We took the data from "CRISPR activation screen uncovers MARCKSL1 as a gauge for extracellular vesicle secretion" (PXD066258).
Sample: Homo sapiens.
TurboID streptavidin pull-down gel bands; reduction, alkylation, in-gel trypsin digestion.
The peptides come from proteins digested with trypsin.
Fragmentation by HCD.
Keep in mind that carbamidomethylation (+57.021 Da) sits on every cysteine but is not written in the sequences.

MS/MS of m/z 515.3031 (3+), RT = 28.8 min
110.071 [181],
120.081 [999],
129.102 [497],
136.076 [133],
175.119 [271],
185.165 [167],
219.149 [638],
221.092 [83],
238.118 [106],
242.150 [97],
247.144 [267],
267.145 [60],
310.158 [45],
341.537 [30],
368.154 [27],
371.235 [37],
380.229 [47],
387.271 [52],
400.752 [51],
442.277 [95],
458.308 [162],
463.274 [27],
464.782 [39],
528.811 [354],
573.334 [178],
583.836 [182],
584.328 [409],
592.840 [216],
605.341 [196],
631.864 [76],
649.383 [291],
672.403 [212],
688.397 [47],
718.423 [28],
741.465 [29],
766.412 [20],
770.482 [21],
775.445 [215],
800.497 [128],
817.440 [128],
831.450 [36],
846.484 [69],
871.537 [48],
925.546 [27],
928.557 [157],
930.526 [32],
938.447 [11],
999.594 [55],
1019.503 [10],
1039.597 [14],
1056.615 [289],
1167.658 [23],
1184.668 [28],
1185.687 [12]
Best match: FVIQGAGAKVDAVIR (99%)
PTMs: none; Theoretical neutral mass: 1542.8882 Da; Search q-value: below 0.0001; From protein: Stalled ribosome sensor GCN1 (GCN1, Q92616); Taxon: Homo sapiens; Stretches of unproven order: F1-V2, V13-I14
Peak labels: 120.081 is immonium F, 175.119 is y1, 219.149 is a2, 242.150 is internal IQ, 247.144 is b2, 387.271 is y3, 400.752 is y7²⁺, 458.308 is y4, 464.782 is y9²⁺, 528.811 is y11²⁺, 573.334 is y5, 583.836 is y12-H2O²⁺, 584.328 is y12-NH3²⁺, 592.840 is y12²⁺, 649.383 is y13²⁺, 672.403 is y6, 800.497 is y7, 871.537 is y8, 928.557 is y9, 999.594 is y10, 1039.597 is y11-NH3, 1056.615 is y11, 1184.668 is y12